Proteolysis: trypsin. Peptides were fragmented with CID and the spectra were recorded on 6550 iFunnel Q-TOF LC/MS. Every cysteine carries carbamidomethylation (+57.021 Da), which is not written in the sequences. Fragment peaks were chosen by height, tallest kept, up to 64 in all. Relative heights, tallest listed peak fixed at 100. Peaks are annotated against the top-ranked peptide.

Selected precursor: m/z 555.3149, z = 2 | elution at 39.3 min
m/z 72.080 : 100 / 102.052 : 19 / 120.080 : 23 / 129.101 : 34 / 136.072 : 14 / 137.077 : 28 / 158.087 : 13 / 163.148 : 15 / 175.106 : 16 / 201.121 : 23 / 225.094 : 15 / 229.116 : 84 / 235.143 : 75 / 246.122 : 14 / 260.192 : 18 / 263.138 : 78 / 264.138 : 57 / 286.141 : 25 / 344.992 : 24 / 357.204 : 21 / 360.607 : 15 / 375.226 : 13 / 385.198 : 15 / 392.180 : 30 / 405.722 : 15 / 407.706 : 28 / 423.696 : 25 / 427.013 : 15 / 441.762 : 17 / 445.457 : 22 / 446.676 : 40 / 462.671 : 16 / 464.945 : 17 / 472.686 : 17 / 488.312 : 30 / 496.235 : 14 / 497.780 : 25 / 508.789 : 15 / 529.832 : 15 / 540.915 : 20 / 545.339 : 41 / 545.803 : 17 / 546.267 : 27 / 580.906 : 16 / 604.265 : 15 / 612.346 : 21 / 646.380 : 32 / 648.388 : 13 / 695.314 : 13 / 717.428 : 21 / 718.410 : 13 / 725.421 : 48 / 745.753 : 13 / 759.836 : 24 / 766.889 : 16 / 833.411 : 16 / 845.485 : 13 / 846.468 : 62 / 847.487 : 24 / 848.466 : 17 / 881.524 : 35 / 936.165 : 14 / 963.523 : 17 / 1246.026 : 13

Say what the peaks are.
ion	m/z
y2	260.192
y5	612.346
y6	725.421
y8	881.524
b2	229.116
b3	286.141
b9	963.523
y1-H2O	129.101
b8-NH3	833.411
a2	201.121
V immonium	72.080

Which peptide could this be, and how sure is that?
VEGVLSHQLK
Match confidence: good
Alternative assignments: none

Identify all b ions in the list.
b2, b3 and b9.

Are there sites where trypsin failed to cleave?
No site was missed.

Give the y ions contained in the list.
y2, y5, y6 and y8.

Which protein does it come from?
ERBB-3 BINDING PROTEIN 1 (L484_012024, W9R290, Morus notabilis), residues 209 to 218 (other genes whose proteins hold it: 1).